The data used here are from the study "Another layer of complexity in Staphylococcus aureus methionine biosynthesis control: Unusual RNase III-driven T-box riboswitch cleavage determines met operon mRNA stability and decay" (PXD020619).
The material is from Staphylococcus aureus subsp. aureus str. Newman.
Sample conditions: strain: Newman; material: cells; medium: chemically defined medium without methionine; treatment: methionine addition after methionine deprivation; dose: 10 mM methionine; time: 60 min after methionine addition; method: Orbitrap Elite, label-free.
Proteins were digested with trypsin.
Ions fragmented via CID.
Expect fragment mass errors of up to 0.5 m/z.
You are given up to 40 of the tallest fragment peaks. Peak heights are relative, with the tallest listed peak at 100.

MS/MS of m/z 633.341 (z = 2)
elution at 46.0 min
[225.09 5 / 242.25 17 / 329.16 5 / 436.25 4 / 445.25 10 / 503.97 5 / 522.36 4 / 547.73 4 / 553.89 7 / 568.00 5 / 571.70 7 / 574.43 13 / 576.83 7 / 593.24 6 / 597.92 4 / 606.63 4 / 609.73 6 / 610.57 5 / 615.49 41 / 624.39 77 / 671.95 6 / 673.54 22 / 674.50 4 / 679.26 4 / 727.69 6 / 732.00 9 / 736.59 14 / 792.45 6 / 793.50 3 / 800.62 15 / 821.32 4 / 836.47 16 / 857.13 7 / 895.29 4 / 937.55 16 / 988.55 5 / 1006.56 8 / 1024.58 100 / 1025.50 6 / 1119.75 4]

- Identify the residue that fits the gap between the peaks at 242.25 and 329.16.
  Spacing 86.91 -> serine (S), residue mass 87.03.

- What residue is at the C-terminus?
  K = lysine.

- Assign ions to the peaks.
  1024.58	y9
624.39	precursor-H2O^2
673.54	y6
242.25	b2
937.55	y8
836.47	y7
574.43	y5
445.25	y4
1006.56	y9-H2O
576.83	y10^2
1025.50	y9+i
593.24	b5
329.16	b3
225.09	b2-NH3
821.32	b7
1119.75	b10

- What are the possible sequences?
  LQSTYVEGLQK
Chance of being right: 99%

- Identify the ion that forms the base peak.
  The peak at m/z 1024.58 belongs to y9, i.e. the last 9 residues (STYVEGLQK), charge 1+.

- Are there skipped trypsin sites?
  The peptide contains none.

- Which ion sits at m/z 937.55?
  m/z 937.55 is assigned as y8, that is, the last 8 residues (TYVEGLQK), charge 1+.